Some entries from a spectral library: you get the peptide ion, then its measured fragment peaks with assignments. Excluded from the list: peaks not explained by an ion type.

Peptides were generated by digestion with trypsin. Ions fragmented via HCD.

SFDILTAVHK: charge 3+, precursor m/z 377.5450
110.071 38 H immonium
120.081 45 F immonium
129.102 4 y(1)-H2O
130.086 6 y(1)-NH3
145.097 2 internal TA-CO
147.113 6 y(1)
173.092 4 internal TA
201.124 76 internal DI-CO
207.113 100 a(2)
209.140 2 internal VH-CO
215.139 3 internal LT
229.118 11 internal DI
235.108 18 b(2)
237.135 8 internal VH
263.102 10 internal FD
266.162 21 y(2)-H2O
268.166 4 internal LTA-H2O
269.160 1 y(5)-H2O 2+
278.167 3 y(5) 2+
284.172 39 y(2)
286.178 2 internal LTA
308.171 3 internal AVH
332.125 2 b(3)-H2O
350.135 45 b(3)
365.229 3 y(3)-H2O
383.241 11 y(3)
385.247 1 internal LTAV
409.219 8 internal TAVH
435.225 5 a(4)
454.278 16 y(4)
463.218 3 b(4)
522.303 6 y(9) 2+
537.313 2 y(5)-H2O
555.325 29 y(5)
650.400 8 y(6)-H2O
668.410 24 y(6)
781.492 2 y(7)
Probability correct: 99%

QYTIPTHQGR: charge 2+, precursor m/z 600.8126
110.071 65 H immonium
158.092 9 y(1)-NH3
175.119 49 y(1)
232.141 10 y(2)
264.135 21 a(2)
274.119 8 b(2)-H2O
292.129 11 b(2)
375.166 9 b(3)-H2O
591.802 12 parent-H2O 2+
598.306 10 y(5)
695.359 100 y(6)
808.443 8 y(7)
909.492 37 y(8)
Probability correct: 99%

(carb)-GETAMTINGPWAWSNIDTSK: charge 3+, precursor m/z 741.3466
101.035 31 b(1)
102.055 36 E immonium
104.053 9 M immonium
127.087 10 internal GP-CO
129.102 13 y(1)-H2O
130.086 7 y(1)-NH3
145.097 6 internal TA-CO
147.113 14 y(1)
155.082 9 internal GP
173.092 7 internal TA
187.144 20 internal TI-CO
202.082 12 a(2)
215.085 8 internal MT-H2O
215.139 8 internal TI
228.135 7 internal IN
230.078 30 b(2)
233.096 11 internal MT
234.145 15 y(2)
256.145 15 internal PW-CO
258.124 6 internal WA
284.140 14 internal PW
286.122 8 internal TAM-H2O
303.130 8 a(3)
304.133 10 internal TAM
313.115 100 b(3)-H2O
331.125 35 b(3)
335.193 25 y(3)
355.177 8 internal PWA
384.152 85 b(4)-H2O
402.162 35 b(4)
412.199 7 internal GPWA
450.220 34 y(4)
533.203 6 b(5)
563.304 14 y(5)
616.236 17 b(6)-H2O
652.818 10 y(11) 2+
677.347 28 y(6)
729.326 9 b(7)-H2O
746.369 7 y(7)-H2O
764.380 88 y(7)
900.388 9 b(9)-H2O
918.399 6 b(9)
932.448 8 y(8)-H2O
950.459 97 y(8)
1021.497 56 y(9)
1207.576 15 y(10)
1304.629 17 y(11)
1361.650 15 y(12)
1475.695 11 y(13)
Probability correct: 85%

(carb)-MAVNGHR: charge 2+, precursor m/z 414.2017
104.053 77 M immonium
110.071 26 H immonium
112.087 4 R-NH3 immonium
143.118 11 internal AV-CO
147.059 41 a(1)
158.093 6 y(1)-NH3
171.113 5 internal AV
175.054 74 b(1)
175.119 36 y(1)
195.088 4 internal GH
233.611 4 y(4)-NH3 2+
242.125 5 y(4) 2+
246.091 36 b(2)
283.146 5 y(5)-NH3 2+
291.659 9 y(5) 2+
295.151 5 y(2)-NH3
309.132 3 internal NGH
312.178 7 y(2)
327.178 7 y(6) 2+
352.172 4 y(3)-NH3
369.200 21 y(3)
405.200 6 parent-H2O 2+
466.216 20 y(4)-NH3
483.243 100 y(4)
565.286 6 y(5)-NH3
582.311 61 y(5)
636.323 10 y(6)-NH3
653.348 96 y(6)
Probability correct: 90%